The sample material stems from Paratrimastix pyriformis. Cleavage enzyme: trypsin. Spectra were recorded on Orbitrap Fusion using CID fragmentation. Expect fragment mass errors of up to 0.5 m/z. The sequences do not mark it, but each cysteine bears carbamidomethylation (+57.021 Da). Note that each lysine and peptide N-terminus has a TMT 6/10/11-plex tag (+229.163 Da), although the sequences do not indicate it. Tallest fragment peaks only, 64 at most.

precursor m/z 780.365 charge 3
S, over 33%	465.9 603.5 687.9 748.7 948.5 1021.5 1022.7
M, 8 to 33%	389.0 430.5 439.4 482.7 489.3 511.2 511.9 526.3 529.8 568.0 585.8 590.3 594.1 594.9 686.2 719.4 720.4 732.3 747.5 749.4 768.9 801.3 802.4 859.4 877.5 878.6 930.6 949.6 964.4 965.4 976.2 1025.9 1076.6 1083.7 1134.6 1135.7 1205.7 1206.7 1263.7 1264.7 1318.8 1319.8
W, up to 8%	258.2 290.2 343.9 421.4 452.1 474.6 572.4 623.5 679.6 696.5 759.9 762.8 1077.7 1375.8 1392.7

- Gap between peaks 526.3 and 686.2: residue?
  With a residue mass of 160.0, cysteine (C) with carbamidomethylation matches the gap of 159.9.

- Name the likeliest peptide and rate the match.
  STATEGTAQEIGYDCHVDR
Conf.: very high, 99%

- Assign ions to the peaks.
  y2 = 290.2, y5++ = 343.9, y3 or b6++ = 389.0, b7++ = 439.4, b3 = 489.3, y8++ = 511.2, y4 = 526.3, b9-H2O++ = 529.8, y9++ = 568.0, b4-H2O = 572.4, b4 = 590.3, b10++ = 603.5, y10-H2O++ = 623.5, b12-H2O++ = 679.6, y5 = 686.2, y11++ = 696.5, b5 = 719.4, b5 iso1 = 720.4, y12++ = 732.3, y6 = 801.3, y6 iso1 = 802.4, b7-H2O = 859.4, b7 = 877.5, b7 iso1 = 878.6, b8-H2O = 930.6, b8 = 948.5, b8 iso1 = 949.6, y7 = 964.4, y7 iso1 = 965.4, b16++ = 976.2, y8 = 1021.5, y8 iso1 = 1022.7, b17++ = 1025.9, b9 = 1076.6, b9 iso1 = 1077.7, y9 = 1134.6, y9 iso1 = 1135.7, b10 = 1205.7, b10 iso1 = 1206.7, y10 = 1263.7, y10 iso1 = 1264.7, b11 = 1318.8, b11 iso1 = 1319.8, b12 = 1375.8